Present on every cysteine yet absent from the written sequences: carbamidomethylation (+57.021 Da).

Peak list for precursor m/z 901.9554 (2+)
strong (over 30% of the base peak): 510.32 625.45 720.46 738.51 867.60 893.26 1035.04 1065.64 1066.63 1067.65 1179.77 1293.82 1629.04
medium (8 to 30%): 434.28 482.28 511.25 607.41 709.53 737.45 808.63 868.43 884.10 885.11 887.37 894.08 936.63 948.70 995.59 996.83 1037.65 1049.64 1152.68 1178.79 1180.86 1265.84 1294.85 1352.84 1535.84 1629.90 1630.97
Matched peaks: y5 625.45, y6 738.51, y7 867.60, y8 995.59, y9 1066.63, y10 1179.77, y11 1293.82, y13 1535.84, b4 510.32, b6 737.45, b7 808.63, b8 936.63, b9 1065.64, b10 1178.79, b11 1265.84, b12 1352.84, b14 1629.04, y9-NH3 1049.64, b6-NH3 720.46, a6 709.53, a9 1037.65, y7++ or y3-NH3 434.28, b5-NH3 or y5-H2O 607.41, precursor-H2O++ 893.26, b4 13C 511.25, y7 13C 868.43, y9 13C 1067.65, y10 13C 1180.86, y11 13C 1294.85, b14 13C 1629.90
Call: (pyro)-QRIENIAQELSSFER (confidence 0.99)
Modifications: cyclisation to pyroglutamate on the N-terminus | Share of listed intensity explained: 83% | Bond coverage: 11 of 14 | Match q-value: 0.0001 | Stretches of unproven order: Q1-R2, I3-E4, F13-E14

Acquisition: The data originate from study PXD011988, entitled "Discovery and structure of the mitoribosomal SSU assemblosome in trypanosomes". The sample was prepared from Trypanosoma brucei brucei TREU927. Sample details: strain: TREU927; material: affinity-purified mitoribosomal small subunit assembly intermediate. Digestion: trypsin. These spectra were measured on LTQ Orbitrap Elite. Expect fragment mass errors of up to 0.5 m/z.